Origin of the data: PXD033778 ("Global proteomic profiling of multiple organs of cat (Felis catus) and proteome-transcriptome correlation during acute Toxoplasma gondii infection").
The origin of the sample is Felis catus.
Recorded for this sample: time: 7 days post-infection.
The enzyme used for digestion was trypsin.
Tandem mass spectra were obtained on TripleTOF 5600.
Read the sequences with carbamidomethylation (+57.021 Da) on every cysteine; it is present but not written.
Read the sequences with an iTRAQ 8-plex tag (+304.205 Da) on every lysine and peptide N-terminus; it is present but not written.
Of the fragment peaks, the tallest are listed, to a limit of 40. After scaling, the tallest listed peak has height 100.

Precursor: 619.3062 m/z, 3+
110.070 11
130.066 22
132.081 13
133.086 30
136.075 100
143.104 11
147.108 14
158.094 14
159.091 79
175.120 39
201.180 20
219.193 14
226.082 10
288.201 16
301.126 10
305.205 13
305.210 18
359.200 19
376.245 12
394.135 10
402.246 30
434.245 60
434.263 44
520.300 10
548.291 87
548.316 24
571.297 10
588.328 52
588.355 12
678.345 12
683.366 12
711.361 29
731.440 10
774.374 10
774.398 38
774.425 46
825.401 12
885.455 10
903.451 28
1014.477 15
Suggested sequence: ENYNQEWWNLR
How sure: 99%
Mods: only the fixed ones; Chemical formula: C77[13C]7H118N23[15N]O24; Precursor error: +0.6 ppm; Intensity explained: 62%; Bonds covered: 10 of 10; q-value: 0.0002; Protein match: Angiotensin-converting enzyme (ACE, A0ABI7Z7Y4); Protein positions: 1094-1104; Organism: Felis catus
Fragment matches: immonium Y at 136.08, y1-NH3 at 158.09, immonium W at 159.09, y1 at 175.12, y2 at 288.20, intact tag at 305.21, y3 at 402.25, b1 at 434.26, a2 at 520.30, b2 at 548.29, y4-NH3 at 571.30, y4 at 588.33, a3 at 683.37, b3 at 711.36, y5 at 774.40, b4 at 825.40, y6 at 903.45, y7-NH3 at 1014.48